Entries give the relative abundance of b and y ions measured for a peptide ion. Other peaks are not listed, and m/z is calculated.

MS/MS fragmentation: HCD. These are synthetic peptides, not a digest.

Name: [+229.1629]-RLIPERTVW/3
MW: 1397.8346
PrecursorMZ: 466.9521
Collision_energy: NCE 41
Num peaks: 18
193.639 73 b1(2+)
205.097 21 y1
250.181 13 b2(2+)
304.166 3 y2
306.723 20 b3(2+)
355.250 6 b4(2+)
386.271 16 b1
394.208 3 y6(2+)
419.771 34 b5(2+)
497.822 3 b6(2+)
499.355 11 b2
561.314 15 y4
612.439 10 b3
690.357 14 y5
787.410 100 y6
838.535 14 b5
900.494 6 y7
1013.578 8 y8

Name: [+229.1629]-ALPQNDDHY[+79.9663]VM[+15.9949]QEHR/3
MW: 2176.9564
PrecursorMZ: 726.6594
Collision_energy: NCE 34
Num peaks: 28
175.119 51 y1
301.207 27 b1
312.178 82 y2
414.291 86 b2
441.220 14 y3
511.344 2 b3
529.710 3 y7(2+)
560.783 80 b8(2+)
569.279 19 y4
598.239 44 y8(2+)
639.403 20 b4
655.753 33 y9(2+)
682.298 100 b9(2+)
713.266 6 y10(2+)
716.314 19 y5
731.832 33 b10(2+)
753.446 8 b5
770.288 3 y11(2+)
805.350 7 b11(2+)
815.383 20 y6
868.473 31 b6
882.843 9 y13(2+)
933.900 10 b13(2+)
939.385 1 y14(2+)
983.500 40 b7
1002.430 4 b14(2+)
1058.412 10 y7
1120.558 2 b8

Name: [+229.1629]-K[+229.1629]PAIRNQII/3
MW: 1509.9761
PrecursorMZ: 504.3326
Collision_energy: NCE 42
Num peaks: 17
132.102 20 y1
245.186 9 y2
294.218 74 b1(2+)
342.744 5 b2(2+)
378.263 73 b3(2+)
434.805 62 b4(2+)
512.855 14 b5(2+)
569.877 59 b6(2+)
587.428 22 b1
633.906 11 b7(2+)
643.389 8 y5
690.448 3 b8(2+)
755.518 2 b3
756.473 5 y6
827.510 8 y7
868.602 2 b4
924.562 100 y8

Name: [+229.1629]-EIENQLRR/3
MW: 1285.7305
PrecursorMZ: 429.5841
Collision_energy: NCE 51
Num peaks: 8
175.119 57 y1
222.656 1 y3(2+)
331.220 52 y2
359.213 100 b1
444.304 16 y3
472.297 18 b2
601.339 8 b3
715.382 2 b4